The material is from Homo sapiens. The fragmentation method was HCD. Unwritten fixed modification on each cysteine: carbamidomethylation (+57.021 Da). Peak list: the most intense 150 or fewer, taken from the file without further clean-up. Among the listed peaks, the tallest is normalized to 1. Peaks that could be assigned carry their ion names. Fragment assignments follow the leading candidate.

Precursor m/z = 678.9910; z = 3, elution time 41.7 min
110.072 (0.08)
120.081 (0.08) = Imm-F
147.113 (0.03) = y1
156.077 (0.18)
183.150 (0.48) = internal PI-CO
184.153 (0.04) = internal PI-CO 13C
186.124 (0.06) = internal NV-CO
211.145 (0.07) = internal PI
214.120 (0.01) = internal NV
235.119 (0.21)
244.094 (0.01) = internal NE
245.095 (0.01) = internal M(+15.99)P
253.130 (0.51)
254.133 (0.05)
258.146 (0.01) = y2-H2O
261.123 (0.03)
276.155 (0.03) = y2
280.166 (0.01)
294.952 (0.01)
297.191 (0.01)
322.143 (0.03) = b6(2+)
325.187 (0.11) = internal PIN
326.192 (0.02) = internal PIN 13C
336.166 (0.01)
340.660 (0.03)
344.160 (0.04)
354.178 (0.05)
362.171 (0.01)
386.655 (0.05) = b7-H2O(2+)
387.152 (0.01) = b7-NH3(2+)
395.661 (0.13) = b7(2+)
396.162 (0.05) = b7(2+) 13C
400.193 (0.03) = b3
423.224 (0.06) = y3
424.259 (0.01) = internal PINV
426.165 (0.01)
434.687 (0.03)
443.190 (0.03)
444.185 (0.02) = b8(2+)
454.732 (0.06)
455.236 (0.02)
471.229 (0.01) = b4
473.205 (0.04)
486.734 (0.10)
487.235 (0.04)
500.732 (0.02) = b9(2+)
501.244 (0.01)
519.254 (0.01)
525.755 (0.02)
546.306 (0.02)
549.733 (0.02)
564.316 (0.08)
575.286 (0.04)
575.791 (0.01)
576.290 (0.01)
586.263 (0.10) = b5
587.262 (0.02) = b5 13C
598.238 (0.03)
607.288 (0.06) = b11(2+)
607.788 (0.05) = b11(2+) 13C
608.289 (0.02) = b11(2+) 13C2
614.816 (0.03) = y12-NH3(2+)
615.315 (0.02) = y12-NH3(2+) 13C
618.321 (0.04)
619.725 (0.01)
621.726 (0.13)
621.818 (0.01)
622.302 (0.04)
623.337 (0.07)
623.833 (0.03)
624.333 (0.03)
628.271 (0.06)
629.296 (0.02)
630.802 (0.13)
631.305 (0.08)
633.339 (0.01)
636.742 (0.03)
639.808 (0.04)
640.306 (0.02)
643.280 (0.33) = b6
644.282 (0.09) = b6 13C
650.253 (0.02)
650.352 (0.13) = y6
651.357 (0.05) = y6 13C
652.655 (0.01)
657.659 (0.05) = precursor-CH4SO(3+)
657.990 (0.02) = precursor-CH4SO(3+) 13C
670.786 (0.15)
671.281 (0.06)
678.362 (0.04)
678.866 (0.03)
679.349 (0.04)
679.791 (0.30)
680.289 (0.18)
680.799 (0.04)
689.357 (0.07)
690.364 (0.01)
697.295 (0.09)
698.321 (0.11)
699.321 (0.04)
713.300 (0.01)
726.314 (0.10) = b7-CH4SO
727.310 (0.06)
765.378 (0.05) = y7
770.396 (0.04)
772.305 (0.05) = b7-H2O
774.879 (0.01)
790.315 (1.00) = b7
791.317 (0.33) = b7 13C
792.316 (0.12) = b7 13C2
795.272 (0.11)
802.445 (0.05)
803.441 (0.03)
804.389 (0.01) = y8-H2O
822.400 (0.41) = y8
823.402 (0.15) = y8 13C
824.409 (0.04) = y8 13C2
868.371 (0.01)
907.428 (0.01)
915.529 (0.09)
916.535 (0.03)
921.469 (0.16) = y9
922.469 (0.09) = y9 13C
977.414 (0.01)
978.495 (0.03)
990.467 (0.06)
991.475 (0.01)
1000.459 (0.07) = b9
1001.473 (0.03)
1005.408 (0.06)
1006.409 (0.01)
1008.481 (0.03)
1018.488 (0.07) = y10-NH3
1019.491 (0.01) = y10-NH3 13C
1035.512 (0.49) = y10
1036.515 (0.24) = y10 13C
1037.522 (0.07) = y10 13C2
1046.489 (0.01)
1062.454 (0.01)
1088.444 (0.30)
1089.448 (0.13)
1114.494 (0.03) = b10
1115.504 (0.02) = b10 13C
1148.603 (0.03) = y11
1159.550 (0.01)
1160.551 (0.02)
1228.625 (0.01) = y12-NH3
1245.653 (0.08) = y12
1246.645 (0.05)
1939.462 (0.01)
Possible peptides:
1. RNEADGM(+15.99)PINVGDGGLFEK, 99%
Precursor error: +1.7 ppm; Backbone bonds with an ion: 14 of 18; Source protein: Ciliary neurotrophic factor (CNTF, P26441); Protein positions: 136-154